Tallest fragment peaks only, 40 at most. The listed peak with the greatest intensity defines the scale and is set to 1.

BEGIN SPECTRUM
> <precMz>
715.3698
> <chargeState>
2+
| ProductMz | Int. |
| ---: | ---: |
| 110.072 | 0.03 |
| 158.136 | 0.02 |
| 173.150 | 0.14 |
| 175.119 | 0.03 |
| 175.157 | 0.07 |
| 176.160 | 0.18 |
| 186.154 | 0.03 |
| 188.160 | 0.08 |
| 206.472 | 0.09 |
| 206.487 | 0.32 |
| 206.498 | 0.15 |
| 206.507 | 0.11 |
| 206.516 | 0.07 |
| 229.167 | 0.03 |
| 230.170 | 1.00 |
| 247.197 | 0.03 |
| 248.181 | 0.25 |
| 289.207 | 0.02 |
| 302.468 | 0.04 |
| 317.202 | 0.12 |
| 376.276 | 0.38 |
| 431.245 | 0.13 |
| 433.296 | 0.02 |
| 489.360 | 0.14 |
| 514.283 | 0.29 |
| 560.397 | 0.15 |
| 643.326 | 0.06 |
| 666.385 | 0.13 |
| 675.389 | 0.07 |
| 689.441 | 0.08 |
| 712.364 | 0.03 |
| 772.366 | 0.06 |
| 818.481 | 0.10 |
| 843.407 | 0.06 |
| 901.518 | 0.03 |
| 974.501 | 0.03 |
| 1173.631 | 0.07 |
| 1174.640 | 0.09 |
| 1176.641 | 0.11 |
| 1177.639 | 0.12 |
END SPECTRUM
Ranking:
1. [+229.1629]-SNT[+79.9663]EEALK[+229.1629] 99%
Formula: C52[13C]8H103N12[15N]2O23P
Calculated monoisotopic mass: 1428.7267 Da
Precursor mass error: -1.2 ppm
Backbone bonds with an ion: 7 of 7
Protein: A-kinase anchor protein 13 (AKAP13, Q12802)
Position in protein: 2409-2416
Species: Homo sapiens
Neutral mass: 1428.725 Da
Fragment ions:
- 376.276: y1
- 489.360: y2
- 560.397: y3
- 689.441: y4
- 818.481: y5
- 317.202: b1
- 431.245: b2
- 901.518: y6-98
- 514.283: b3-98
- 643.326: b4-98
- 772.366: b5-98
- 843.407: b6-98
- 289.207: a1
- 666.385: precursor-98^2
- 230.170: cleaved tag

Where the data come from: The origin of the sample is Homo sapiens. Recorded for this sample: strain: MCF-7; material: cells; mixed conditions: estrogen; estrogen plus rapamycin. Source instrument: Q Exactive.